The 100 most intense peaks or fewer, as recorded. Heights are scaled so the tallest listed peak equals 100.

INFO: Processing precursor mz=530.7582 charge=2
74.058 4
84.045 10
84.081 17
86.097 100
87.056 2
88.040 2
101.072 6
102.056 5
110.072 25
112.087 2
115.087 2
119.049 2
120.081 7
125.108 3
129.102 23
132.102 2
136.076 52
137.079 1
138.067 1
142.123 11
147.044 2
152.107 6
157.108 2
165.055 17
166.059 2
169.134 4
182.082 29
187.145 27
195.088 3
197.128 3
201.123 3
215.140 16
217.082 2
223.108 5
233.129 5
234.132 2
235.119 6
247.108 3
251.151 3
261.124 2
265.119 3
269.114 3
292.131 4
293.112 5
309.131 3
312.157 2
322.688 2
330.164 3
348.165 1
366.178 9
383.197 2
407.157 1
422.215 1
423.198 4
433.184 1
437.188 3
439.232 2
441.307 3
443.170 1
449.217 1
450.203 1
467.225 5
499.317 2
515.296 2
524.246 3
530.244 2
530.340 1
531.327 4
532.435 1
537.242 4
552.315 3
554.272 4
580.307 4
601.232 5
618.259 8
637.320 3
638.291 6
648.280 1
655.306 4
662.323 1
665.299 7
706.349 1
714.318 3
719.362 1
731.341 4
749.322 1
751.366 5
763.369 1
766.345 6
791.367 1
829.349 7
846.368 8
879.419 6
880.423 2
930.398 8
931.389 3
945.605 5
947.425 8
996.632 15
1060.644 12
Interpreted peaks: y1 182.082, b2 251.151, b5 524.246, b6 638.291, b7 766.345, b8 879.419, b7-NH3 749.322, imm. E-H2O 84.045, imm. L/I 86.097, imm. N 87.056, imm. Q 101.072, imm. E 102.056, imm. H 110.072, imm. Y 136.076, imm. Y isotope 137.079, b8 isotope 880.423
Peptide matches:
- HLGSENQLY, 0.95
Calculated monoisotopic mass: 1059.4985 Da
Precursor error: +3.1 ppm
Taxon: Homo sapiens
Observed mass: 1059.502 Da

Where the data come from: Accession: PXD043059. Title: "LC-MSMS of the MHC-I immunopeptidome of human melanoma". Taxonomy: Homo sapiens. Recorded for this sample: extract: MHC class I immunoprecipitated peptides. Peptides analyzed as is, no protease digest. Source instrument: orbitrap.